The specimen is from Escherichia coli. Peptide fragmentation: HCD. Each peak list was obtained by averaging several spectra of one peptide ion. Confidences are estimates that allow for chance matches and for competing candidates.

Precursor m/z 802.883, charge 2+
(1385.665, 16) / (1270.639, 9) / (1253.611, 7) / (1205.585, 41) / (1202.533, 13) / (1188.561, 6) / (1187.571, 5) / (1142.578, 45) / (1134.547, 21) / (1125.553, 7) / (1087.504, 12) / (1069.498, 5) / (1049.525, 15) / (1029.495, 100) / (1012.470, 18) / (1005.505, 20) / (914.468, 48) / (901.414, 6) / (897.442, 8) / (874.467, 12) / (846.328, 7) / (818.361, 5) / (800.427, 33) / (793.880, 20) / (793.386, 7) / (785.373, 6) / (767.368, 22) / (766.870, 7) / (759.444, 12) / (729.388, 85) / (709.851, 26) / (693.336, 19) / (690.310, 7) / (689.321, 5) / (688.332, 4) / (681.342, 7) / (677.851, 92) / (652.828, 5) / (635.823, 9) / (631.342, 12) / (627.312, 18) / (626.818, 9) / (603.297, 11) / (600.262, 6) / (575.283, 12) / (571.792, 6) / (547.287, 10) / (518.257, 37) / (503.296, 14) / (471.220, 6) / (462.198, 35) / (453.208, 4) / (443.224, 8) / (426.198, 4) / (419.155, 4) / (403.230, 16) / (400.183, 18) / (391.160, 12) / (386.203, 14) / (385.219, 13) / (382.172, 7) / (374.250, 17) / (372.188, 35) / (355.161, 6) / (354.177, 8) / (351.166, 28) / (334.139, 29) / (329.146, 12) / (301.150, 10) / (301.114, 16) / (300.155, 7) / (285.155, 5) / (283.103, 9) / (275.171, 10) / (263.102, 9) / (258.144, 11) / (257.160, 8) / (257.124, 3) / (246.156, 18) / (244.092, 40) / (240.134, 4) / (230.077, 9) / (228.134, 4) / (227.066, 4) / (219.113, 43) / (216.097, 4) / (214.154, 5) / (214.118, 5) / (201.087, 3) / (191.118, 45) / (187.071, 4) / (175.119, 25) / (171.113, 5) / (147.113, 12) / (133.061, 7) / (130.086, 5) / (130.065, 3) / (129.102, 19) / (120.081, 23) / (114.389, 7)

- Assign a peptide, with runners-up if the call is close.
    AN[Deamidated]GGVAEMDKIN[Deamidated]QQK, probability 99%

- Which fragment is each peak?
  y1-18 (129.102) | y1-17 (130.086) | y1 (147.113) | b2 (187.071) | int(GGV) (214.118) | a3 (216.097) | b3-17 (227.066) | int(GVA) (228.134) | int(N[Deamidated]GG) (230.077) | b3 (244.092) | y2-18 (257.160) | y2-17 (258.144) | y2 (275.171) | b4-18 (283.103) | int(GGVA) (285.155) | int(VAE) (300.155) | b4 (301.114) | int(N[Deamidated]GGV) (329.146) | a5 (372.188) | b5-18 (382.172) | y3-18 (385.219) | y3-17 (386.203) | b5 (400.183) | y3 (403.230) | a6 (443.224) | b6-18 (453.208) | b6 (471.220) | y4 (518.257) | b7 (600.262) | y10^2 (603.297) | y5 (631.342) | y11^2 (652.828) | y12^2 (681.342) | y13^2 (709.851) | y6 (759.444) | y14^2 (767.368) | precursor-18^2 (793.880) | b9 (846.328) | y7 (874.467) | y8 (1005.505) | b11-18 (1069.498) | b11 (1087.504) | y9 (1134.547) | y10-18 (1187.571) | y10-17 (1188.561) | b12 (1202.533) | y10 (1205.585)

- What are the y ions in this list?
  y1, y2, y3, y4, y5, y6, y7, y8, y9, y10, y11, y12, y13 and y14.

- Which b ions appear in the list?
  b2, b3, b4, b5, b6, b7, b9, b11 and b12.

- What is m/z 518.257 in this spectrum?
  m/z 518.257 is y4: the last 4 residues (NQQK), charge 1+.